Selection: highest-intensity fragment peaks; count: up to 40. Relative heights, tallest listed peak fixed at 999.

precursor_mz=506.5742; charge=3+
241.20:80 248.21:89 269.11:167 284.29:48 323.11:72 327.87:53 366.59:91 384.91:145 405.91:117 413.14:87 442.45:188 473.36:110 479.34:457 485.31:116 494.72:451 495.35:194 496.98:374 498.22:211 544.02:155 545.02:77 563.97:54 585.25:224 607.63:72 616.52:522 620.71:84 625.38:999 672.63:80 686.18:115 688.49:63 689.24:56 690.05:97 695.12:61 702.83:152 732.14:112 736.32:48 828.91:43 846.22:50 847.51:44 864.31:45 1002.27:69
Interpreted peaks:
- y2, 248.21
- y5, 585.25
- y6, 732.14
- y6^2+, 366.59
- y7, 846.22
- y11^2+, 625.38
- y12^2+, 690.05
- b2, 269.11
- b4, 413.14
- b12^2+, 686.18
- b9-H2O, 1002.27
- a2, 241.20
- y3 or b7-H2O^2+, 384.91
Call: (+26.02)-LESGMQNM(+15.99)SIHTK
Reliability: 0.75
Could also be: anything else [0.25]
Precursor neutral mass: 1516.701 Da

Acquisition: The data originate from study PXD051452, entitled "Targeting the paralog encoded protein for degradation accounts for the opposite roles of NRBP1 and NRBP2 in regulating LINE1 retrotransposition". Species: Homo sapiens. Sample conditions: strain: MCF-7; material: cells; extract: immunoprecipitate, in-gel trypsin digest. Protein cleavage by trypsin. Expect fragment mass errors of up to 0.5 m/z.